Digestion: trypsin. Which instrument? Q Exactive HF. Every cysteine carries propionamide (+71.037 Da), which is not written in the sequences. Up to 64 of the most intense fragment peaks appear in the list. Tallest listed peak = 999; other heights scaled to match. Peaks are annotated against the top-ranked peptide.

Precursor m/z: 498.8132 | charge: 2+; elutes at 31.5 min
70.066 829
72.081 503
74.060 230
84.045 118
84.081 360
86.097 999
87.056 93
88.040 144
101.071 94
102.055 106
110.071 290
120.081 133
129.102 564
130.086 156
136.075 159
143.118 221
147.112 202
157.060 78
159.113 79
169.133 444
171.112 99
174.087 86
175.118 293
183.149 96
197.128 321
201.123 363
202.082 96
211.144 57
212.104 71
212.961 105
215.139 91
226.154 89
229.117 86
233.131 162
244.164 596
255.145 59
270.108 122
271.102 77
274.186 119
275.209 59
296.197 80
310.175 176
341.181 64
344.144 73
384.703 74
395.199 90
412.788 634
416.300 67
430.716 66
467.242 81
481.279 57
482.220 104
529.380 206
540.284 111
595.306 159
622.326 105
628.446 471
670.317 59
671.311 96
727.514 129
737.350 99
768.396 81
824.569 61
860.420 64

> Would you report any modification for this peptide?
Modifications to report: none.

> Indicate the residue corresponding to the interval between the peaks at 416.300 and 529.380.
That is a gap of 113.080, so it matches leucine or isoleucine (L/I) (residue mass 113.084).

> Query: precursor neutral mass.
With 1.00728 as the proton mass, (m/z − 1.00728) × 2 = 995.612 Da.

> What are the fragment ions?
* 175.12 = y(1) +R
* 416.30 = y(3) +LK
* 529.38 = y(4) +I
* 628.45 = y(5) +V
* 727.51 = y(6) +V
* 824.57 = y(7) +P
* 412.79 = y(7)++
* 270.11 = b(3) +GDP
* 296.20 = int(PVV)
* 70.07 = immonium P
* 72.08 = immonium V
* 84.08 = immonium K-NH3
* 86.10 = immonium L/I
* 88.04 = immonium D

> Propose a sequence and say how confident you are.
GDPVVILKR
ID confidence: secure, 99%

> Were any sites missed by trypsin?
Missed sites: 1, after K8.

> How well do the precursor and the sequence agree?
By calculation the m/z is 498.8137, which means an error of -0.9 ppm.